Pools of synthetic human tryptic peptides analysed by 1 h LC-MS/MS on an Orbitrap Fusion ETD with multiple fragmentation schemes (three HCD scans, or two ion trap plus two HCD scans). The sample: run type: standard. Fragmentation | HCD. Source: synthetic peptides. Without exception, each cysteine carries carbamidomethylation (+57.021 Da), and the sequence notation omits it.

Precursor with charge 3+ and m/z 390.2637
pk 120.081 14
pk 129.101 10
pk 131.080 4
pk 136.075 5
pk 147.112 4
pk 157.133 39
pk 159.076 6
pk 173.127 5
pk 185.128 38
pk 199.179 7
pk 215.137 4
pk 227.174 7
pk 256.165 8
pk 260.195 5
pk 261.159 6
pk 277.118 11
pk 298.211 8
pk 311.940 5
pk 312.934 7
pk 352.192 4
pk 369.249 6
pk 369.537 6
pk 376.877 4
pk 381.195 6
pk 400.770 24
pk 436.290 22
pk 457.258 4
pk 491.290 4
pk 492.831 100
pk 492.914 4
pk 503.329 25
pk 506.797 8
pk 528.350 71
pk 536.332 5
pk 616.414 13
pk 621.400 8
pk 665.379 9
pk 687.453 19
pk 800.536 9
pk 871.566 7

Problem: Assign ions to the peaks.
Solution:
147.112,y1 +K
503.329,y4 +IRS
616.414,y5 +I
687.453,y6 +A
800.536,y7 +L
400.770,y7^2
871.566,y8 +A
436.290,y8^2
492.831,y9^2 +L
528.350,y10^2 +A
185.128,b2 +LA
298.211,b3 +L
369.249,b4 +A
129.101,y1-H2O
157.133,a2
199.179,II-CO internal
227.174,II internal
256.165,ALA internal

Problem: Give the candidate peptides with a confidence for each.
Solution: LALALAIIRSK
Match confidence: near certain
Competing matches: none

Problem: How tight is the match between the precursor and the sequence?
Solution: -0.9 ppm, based on a calculated m/z of 390.2641.

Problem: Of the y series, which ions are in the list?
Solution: y1, y4, y5, y6, y7, y8, y9 and y10.

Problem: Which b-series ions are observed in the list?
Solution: b2, b3 and b4.

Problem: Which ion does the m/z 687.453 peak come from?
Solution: m/z: 687.453 | Ion: y6 | Description: the last 6 residues (AIIRSK), charge 1+